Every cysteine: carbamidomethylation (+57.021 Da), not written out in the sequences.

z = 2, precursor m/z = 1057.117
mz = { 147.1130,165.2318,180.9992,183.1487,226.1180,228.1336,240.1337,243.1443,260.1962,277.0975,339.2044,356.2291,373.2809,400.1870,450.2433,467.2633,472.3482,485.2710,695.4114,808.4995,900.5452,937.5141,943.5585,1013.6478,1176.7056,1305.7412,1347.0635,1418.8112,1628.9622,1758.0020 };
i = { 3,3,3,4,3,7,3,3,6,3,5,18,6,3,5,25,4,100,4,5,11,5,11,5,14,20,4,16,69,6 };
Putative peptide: LNKEPIIEYLNSNIVLLK
Estimated confidence: 99%
Runners-up: nothing close
PTMs: none
Chemical formula: C98H165N23O28
Monoisotopic mass: 2112.2194 Da
Explained intensity: 91%
Bonds covered: 12 of 17
Order taken from the database: L1-N2, P5-I6, N11-I14
Fragment assignments: y1 at 147.1130, b2 at 228.1336, internal NK at 243.1443, y2 at 260.1962, b3-17 at 339.2044, b3 at 356.2291, y3 at 373.2809, b4-18 at 467.2633, y4 at 472.3482, b4 at 485.2710, b6 at 695.4114, b7 at 808.4995, y8 at 900.5452, y16^2+ at 943.5585, y9 at 1013.6478, y10 at 1176.7056, y11 at 1305.7412, y12 at 1418.8112, y14 at 1628.9622, y15 at 1758.0020

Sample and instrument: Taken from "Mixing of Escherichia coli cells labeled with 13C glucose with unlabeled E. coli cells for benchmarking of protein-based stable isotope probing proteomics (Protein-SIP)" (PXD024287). Sample: Escherichia coli. Sample details: strain: K-12; material: cell pellet; medium: M9 minimal medium with glucose. Protein digestion was performed with trypsin. The spectra come from Q Exactive Plus, and fragmentation was by HCD.